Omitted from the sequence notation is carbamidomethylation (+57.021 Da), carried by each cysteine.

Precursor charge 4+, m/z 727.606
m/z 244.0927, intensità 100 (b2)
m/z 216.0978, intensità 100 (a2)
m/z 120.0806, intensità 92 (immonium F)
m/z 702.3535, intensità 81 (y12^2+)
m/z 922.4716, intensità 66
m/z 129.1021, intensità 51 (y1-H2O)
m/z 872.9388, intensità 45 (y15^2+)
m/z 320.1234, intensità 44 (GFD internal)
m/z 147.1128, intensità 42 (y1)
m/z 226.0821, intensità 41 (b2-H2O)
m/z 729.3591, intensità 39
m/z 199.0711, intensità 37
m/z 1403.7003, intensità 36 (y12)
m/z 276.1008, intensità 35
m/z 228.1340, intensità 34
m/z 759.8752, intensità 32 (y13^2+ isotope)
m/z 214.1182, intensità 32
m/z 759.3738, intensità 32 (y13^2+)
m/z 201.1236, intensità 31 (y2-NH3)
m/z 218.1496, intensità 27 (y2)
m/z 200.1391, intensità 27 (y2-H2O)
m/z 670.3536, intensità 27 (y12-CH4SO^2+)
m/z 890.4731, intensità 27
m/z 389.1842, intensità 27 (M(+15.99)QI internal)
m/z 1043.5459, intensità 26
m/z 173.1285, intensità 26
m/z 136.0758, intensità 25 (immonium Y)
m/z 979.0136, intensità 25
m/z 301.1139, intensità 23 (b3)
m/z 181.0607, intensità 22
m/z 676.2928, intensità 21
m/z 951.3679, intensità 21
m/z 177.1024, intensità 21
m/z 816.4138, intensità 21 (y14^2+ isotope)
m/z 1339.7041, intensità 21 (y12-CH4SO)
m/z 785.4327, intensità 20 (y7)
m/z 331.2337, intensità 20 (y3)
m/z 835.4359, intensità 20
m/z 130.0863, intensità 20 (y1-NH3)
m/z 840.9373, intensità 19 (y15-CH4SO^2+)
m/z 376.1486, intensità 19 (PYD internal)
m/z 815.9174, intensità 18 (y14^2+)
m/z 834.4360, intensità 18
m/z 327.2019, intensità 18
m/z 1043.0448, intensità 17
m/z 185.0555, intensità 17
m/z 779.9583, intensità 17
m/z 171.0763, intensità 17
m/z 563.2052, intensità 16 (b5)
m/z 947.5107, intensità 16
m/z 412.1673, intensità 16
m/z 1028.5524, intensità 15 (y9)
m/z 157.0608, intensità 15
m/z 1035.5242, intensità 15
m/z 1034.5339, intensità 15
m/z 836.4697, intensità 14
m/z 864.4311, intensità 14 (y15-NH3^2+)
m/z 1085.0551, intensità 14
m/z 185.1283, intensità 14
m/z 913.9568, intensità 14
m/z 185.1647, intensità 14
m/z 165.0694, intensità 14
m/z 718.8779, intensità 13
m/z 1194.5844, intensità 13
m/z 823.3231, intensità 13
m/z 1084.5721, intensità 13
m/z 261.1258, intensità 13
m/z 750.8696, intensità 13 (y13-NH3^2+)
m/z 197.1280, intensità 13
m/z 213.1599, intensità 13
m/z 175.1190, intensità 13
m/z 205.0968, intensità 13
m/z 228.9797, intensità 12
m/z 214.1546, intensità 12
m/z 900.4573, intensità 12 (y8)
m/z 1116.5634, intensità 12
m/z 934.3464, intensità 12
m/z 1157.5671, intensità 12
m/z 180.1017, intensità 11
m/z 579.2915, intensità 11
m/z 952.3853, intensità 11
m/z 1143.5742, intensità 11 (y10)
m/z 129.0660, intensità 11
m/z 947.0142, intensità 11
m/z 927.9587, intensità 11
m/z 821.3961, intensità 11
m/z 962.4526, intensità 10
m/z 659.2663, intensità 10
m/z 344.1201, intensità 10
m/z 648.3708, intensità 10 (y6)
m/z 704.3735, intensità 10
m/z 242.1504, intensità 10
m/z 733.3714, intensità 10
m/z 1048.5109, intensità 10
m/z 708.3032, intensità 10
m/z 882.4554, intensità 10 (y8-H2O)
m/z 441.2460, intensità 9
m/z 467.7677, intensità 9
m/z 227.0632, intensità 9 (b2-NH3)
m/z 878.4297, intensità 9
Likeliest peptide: NEGFDVM(+15.99)QIINLNPYDKDHAM(+15.99)VLAK
Assignment confidence: very high, 99%
Modified residues: oxidation on M7 and oxidation on M21
Formula: C127H199N33O41S2
Explained intensity: 52%
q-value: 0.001
Order taken from the database: N1-E2, F4-D5, V6-I10, P14-Y15, A20-V22

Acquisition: Conditions of this sample: organism: Metallosphaera javensis and Candidatus Micrarchaeota ARM-1; material: whole cells; treatment: co-culture with symbiont ARM-1. Proteolysis was carried out with trypsin. Mass spectrometer Orbitrap Exploris 480, fragmentation HCD.